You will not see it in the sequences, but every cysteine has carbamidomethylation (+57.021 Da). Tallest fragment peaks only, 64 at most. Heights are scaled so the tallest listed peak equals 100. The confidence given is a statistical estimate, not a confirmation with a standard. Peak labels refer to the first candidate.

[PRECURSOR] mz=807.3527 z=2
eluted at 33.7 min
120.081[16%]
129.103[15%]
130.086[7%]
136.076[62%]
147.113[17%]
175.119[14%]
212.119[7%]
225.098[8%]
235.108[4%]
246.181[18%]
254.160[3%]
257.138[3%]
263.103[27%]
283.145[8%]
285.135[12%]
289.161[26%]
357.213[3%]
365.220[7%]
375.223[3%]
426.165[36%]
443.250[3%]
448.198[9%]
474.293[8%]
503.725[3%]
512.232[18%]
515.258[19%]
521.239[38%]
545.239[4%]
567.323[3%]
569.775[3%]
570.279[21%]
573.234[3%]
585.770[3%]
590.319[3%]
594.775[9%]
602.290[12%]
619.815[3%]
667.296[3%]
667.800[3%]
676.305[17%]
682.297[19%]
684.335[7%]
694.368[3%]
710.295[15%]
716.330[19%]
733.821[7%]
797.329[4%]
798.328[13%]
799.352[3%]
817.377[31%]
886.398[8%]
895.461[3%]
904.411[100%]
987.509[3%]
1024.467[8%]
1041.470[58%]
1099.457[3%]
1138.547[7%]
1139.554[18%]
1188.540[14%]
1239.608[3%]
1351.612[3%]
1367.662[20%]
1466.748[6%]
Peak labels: 120.08 [imm(F)]; 136.08 [imm(Y)]; 175.12 [y1]; 225.10 [int HS]; 235.11 [a2]; 257.14 [int FH-CO]; 263.10 [b2]; 285.14 [int FH]; 289.16 [y2]; 426.17 [b3]; 448.20 [int YFH]; 512.23 [y9-H2O++]; 515.26 [y4]; 521.24 [y9++]; 545.24 [a4]; 573.23 [b4]; 585.77 [y10-H2O++]; 594.78 [y10++]; 602.29 [y5]; 667.30 [y11-H2O++]; 667.80 [y11-NH3++]; 676.31 [y11++]; 682.30 [a5]; 710.30 [b5]; 716.33 [y6]; 733.82 [y12++]; 797.33 [b6]; 817.38 [y7]; 886.40 [y8-H2O]; 904.41 [y8]; 1041.47 [y9]; 1099.46 [b9]; 1188.54 [y10]; 1351.61 [y11]
ID: FDYFHSTNSPENR, probability 99%
Formula: C71H96N20O24
Precursor error: +0.1 ppm
Source protein: Methionine--tRNA ligase (metG, Q1D8K2)
Taxon: Myxococcus xanthus
Residues the ladder does not order: P10-E11

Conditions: Origin (species): Myxococcus xanthus DK 1622. Recorded for this sample: strain: DK1622 derivative. For digestion, trypsin was used. Acquisition instrument: Q Exactive.